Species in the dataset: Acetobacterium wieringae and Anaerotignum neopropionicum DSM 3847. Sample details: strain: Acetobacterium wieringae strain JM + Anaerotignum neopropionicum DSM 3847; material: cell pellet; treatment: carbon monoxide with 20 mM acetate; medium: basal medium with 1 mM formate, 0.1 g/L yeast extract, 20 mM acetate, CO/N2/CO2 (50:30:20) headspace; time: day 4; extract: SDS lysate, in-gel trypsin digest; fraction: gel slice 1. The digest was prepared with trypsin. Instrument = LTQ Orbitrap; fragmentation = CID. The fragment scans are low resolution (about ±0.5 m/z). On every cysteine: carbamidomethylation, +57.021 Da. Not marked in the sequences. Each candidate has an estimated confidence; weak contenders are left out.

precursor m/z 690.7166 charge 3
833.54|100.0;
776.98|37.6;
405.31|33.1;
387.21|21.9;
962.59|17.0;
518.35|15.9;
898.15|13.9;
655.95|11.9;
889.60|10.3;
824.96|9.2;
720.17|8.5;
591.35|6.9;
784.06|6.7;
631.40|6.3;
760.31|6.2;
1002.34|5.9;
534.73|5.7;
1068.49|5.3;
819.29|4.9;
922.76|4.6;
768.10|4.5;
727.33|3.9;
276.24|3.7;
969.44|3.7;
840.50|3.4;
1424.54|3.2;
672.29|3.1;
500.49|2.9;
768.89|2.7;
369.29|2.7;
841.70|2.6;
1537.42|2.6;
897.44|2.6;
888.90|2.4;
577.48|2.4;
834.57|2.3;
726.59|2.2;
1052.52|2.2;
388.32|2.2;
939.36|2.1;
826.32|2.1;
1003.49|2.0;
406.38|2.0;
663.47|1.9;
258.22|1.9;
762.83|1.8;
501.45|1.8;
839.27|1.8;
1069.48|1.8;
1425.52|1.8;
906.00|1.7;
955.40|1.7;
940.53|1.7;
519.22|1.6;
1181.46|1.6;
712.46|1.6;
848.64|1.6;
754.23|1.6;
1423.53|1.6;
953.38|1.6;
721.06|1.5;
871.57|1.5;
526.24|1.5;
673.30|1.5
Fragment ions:
  276.24 y(2)
  405.31 y(3)
  518.35 y(4)
  631.40 y(5)
  760.31 y(6)
  889.60 y(7)
  672.29 y(11)++
  922.76 y(15)++
  727.33 b(6)
  840.50 b(7)
  969.44 b(8)
  1068.49 b(9)
  534.73 b(9)++
  591.35 b(10)++
  655.95 b(11)++
  720.17 b(12)++
  776.98 b(13)++
  833.54 b(14)++
  898.15 b(15)++
  962.59 b(16)++
  387.21 y(3)-H2O
  768.10 b(13)-H2O++
  824.96 b(14)-NH3++ or b(14)-H2O++
  388.32 y(3)-H2O isotope
  406.38 y(3) isotope
  519.22 y(4) isotope
  1069.48 b(9) isotope
Possible sequences:
* LLKNEEIEVIEELLEEK (99%)
Modified residues: none; Molecular formula: C92H156N20O33; Error: +6.6 ppm; Bonds covered: 12 of 16; Protein: Chemotaxis protein CheW (cheW_2, A0A1F2PGC1); Residues: 151-167; Order taken from the database: K3-E6